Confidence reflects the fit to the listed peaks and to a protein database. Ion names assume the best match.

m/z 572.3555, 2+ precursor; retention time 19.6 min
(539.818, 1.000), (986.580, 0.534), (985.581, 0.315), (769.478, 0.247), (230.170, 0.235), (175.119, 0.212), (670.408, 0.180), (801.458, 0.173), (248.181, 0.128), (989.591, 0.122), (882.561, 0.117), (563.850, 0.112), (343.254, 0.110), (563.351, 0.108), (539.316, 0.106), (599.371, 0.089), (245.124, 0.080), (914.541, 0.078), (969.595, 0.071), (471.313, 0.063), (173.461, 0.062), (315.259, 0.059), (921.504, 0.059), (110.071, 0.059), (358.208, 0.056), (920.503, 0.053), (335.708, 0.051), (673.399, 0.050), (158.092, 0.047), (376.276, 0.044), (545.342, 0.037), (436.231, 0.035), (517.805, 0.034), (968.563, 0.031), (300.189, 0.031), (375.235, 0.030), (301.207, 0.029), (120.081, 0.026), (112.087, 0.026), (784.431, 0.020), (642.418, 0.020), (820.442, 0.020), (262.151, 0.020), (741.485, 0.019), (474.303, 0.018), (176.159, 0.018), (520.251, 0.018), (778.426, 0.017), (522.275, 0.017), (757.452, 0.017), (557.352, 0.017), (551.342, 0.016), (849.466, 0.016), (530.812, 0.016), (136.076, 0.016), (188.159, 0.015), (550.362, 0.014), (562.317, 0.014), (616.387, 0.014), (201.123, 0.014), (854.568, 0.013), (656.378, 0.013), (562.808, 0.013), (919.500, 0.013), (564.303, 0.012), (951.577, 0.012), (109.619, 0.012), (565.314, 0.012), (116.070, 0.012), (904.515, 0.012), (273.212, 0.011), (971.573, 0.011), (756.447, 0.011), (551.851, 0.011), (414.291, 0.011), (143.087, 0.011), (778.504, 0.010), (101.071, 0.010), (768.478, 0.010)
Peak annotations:
175.119	y1
262.151	y2
375.235	y3
474.303	y4
545.342	y5
673.399	y6
801.458	y7
343.254	b1
471.313	b2
599.371	b3
670.408	b4
769.478	b5
882.561	b6
969.595	b7
158.092	y1-NH3
245.124	y2-NH3
358.208	y3-NH3
656.378	y6-NH3
784.431	y7-NH3
951.577	b7-H2O
315.259	a1
642.418	a4
741.485	a5
854.568	a6
563.351	parent-H2O^2
101.071	imm(Q)
112.087	imm(R-NH3)
230.170	tag ion
563.850	parent-H2O^2 M+1
Shortlist:
  (tmt)-LQQAVLSR 99%
Modified residues: a TMT 6/10/11-plex tag on the N-terminus
Calculated monoisotopic mass: 1142.6974 Da
Error: -0.9 ppm
Intensity explained: 41%
Bond coverage: 7 of 7
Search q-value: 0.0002
From protein: BRISC complex subunit Abraxas 2 (ABRAXAS2, Q15018)
Species: Homo sapiens
Order taken from the database: none

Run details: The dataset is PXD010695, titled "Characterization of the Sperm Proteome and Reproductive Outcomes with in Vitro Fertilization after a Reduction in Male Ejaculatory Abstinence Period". Sample origin: Homo sapiens. Experimental condition: material: sperm from semen; clinical group: normal. Digested with trypsin. The fragmentation method was HCD, and the measurements were made on Orbitrap Fusion.